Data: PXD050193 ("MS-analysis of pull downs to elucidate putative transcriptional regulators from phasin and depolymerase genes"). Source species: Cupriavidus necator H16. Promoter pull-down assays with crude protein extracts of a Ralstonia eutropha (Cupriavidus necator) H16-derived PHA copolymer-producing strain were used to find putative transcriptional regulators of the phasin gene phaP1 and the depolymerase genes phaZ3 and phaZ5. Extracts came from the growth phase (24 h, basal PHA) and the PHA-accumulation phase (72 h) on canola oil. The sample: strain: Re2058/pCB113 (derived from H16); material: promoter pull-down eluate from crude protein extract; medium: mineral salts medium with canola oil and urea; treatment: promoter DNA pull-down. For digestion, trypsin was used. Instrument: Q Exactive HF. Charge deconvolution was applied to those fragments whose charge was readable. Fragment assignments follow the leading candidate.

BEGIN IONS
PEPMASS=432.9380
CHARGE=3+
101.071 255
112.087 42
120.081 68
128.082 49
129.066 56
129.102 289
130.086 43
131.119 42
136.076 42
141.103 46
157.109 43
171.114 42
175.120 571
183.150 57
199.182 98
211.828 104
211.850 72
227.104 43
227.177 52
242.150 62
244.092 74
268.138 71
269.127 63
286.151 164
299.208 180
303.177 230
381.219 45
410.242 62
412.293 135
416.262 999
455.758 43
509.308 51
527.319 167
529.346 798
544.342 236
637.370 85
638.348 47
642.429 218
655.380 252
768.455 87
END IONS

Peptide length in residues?
11 amino acid residues.

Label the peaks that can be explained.
175.120 y1
303.177 y2
416.262 y3
529.346 y4
642.429 y5
299.208 b3
412.293 b4
527.319 b5
655.380 b6
768.455 b7
157.109 y1-H2O
286.151 y2-NH3
141.103 b3-H2O²⁺
509.308 b5-H2O
637.370 b6-H2O
638.348 b6-NH3
171.114 internal AV
199.182 internal LI-CO
227.177 internal LI
242.150 internal QL
244.092 internal DQ
101.071 Imm-Q
112.087 Imm-R-NH3

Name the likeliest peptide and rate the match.
KAVLDQLILQR (0.99)

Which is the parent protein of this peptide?
Periplasmic chaperone PpiD (H16_A1499, Q0KBJ0), residues 86 to 96.